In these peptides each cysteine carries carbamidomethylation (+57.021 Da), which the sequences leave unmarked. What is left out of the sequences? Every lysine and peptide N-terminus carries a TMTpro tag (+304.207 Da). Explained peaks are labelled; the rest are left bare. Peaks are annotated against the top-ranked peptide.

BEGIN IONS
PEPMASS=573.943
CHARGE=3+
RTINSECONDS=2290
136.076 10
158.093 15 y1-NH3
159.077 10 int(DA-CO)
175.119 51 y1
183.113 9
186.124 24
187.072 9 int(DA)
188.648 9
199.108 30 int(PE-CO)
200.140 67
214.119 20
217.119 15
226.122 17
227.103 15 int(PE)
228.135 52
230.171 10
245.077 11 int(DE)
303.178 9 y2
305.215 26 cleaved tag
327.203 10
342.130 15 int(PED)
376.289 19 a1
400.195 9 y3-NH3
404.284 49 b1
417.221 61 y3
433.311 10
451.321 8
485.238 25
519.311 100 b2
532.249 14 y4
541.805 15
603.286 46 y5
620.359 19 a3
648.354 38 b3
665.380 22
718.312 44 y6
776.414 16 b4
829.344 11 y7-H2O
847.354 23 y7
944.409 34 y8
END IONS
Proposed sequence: VDEQPEDADNQR
Conf.: 0.99
Modifications: only the fixed ones | Calculated monoisotopic mass: 1718.8032 Da | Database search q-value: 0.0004 | Order not fixed by the main ion series: none

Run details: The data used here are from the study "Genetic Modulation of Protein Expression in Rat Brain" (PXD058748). Source organism: Rattus norvegicus. For digestion, trypsin was used. Instrument: Orbitrap Fusion (fragmentation by HCD).